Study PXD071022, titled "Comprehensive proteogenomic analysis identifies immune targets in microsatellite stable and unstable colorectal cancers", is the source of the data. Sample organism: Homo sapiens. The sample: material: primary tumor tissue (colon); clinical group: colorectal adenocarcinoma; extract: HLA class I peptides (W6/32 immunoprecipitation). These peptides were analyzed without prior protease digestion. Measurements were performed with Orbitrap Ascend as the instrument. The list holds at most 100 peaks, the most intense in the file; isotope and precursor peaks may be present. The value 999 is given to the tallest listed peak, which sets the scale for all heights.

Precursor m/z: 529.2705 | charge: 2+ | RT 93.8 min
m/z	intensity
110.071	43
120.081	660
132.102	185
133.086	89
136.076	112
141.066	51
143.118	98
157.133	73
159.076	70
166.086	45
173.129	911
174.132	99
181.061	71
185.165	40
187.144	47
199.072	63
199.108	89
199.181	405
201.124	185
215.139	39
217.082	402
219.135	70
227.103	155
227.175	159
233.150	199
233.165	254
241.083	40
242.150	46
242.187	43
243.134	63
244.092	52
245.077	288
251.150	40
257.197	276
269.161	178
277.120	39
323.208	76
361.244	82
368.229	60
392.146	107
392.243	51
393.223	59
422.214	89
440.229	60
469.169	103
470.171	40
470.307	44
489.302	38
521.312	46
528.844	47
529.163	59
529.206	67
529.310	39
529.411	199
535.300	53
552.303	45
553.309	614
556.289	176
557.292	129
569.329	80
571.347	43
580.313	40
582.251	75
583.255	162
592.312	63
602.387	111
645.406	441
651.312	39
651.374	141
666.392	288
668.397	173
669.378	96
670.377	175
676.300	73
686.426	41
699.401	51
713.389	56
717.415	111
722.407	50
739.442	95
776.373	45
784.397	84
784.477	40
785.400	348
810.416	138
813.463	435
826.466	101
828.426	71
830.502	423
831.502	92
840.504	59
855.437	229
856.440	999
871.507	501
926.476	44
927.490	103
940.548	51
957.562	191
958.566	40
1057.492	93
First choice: DEFLGQVHL, confident, 99%
Modifications: none
Calculated monoisotopic mass: 1056.5240 Da
Share of listed intensity explained: 23%
Backbone bonds with an ion: 6 of 8
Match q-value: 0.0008
Species: Homo sapiens
Order not fixed by the main ion series: D1-E2, G5-Q6
Fragment assignments: 132.10: y1; 269.16: y2; 368.23: y3; 553.31: y5; 666.39: y6; 813.46: y7; 245.08: b2; 392.15: b3; 251.15: y2-H2O; 217.08: a2; 422.21: GQVH internal; 110.07: imm. H; 120.08: imm. F